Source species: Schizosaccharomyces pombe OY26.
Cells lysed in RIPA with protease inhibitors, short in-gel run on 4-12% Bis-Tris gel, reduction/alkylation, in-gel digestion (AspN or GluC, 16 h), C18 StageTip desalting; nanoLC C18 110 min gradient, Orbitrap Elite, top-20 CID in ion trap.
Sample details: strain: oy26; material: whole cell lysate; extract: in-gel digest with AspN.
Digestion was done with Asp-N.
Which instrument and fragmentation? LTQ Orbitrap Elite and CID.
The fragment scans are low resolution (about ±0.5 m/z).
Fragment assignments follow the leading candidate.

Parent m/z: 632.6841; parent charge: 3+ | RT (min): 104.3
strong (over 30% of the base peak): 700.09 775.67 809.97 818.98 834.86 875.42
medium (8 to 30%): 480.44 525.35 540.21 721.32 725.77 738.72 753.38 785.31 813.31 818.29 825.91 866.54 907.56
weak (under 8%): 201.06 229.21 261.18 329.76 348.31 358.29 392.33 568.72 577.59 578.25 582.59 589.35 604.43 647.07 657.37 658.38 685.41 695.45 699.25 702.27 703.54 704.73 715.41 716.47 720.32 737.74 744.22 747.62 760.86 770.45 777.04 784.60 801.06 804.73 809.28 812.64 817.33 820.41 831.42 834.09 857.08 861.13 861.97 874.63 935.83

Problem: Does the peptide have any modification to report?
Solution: Modifications to report: none.

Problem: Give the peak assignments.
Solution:
b2: 229.21
y2: 261.18
y3: 348.31
y6: 657.37
y12^2: 703.54
b6-H2O: 715.41
b12^2: 725.77
y13^2: 753.38
b14^2: 818.29
y14-NH3^2 or y14-H2O^2: 825.91
y14^2: 834.86
b15^2: 875.42

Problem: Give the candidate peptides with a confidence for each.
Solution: DLYVELSKKYPIVSIE
Match probability: 99%